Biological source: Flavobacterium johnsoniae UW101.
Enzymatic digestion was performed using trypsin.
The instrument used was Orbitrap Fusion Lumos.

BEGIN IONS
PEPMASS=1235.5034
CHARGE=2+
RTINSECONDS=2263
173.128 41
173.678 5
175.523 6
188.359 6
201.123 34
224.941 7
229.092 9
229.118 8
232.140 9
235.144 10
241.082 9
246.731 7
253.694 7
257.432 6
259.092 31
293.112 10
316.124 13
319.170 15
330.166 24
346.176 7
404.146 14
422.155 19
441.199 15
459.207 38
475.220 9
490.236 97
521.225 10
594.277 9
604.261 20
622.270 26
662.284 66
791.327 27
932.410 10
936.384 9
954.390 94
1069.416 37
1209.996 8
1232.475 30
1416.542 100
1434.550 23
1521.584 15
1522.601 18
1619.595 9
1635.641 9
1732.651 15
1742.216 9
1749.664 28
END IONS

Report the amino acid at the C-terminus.
Arginine, R.

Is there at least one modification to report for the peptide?
Yes. What should be reported: oxidation on W10.

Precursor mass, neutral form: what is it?
Neutral mass: 2468.992 Da; formula: (m/z − 1.00728) × 2.

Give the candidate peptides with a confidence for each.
{"TVEEYVNNSW[Oxidation]YDYEGDGNSGR": "90%"}

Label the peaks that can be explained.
[(173.128, "a2"), (201.123, "b2"), (229.092, "NN internal"), (229.118, "VE internal"), (232.140, "y2"), (241.082, "EE-H2O internal"), (259.092, "EE internal"), (293.112, "EY internal"), (316.124, "NNS internal"), (319.170, "y3"), (330.166, "b3"), (404.146, "EEY-H2O internal"), (422.155, "EEY internal"), (441.199, "b4-H2O"), (459.207, "b4"), (490.236, "y5"), (521.225, "VEEY internal"), (594.277, "a5"), (604.261, "b5-H2O"), (622.270, "b5"), (662.284, "y7"), (791.327, "y8"), (936.384, "y9-H2O"), (954.390, "y9"), (1069.416, "y10"), (1232.475, "y11"), (1416.542, "y12-H2O"), (1434.550, "y12"), (1521.584, "y13"), (1635.641, "y14"), (1732.651, "y15-NH3"), (1749.664, "y15")]

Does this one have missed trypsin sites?
None.

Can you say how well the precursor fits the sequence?
Calculated m/z 1235.5069 implies an error of -2.9 ppm.

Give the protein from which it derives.
Nickel-dependent hydrogenase, large subunit (Fjoh_3907, A5FD05), residues 324 to 344.

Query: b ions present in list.
b2, b3, b4 and b5.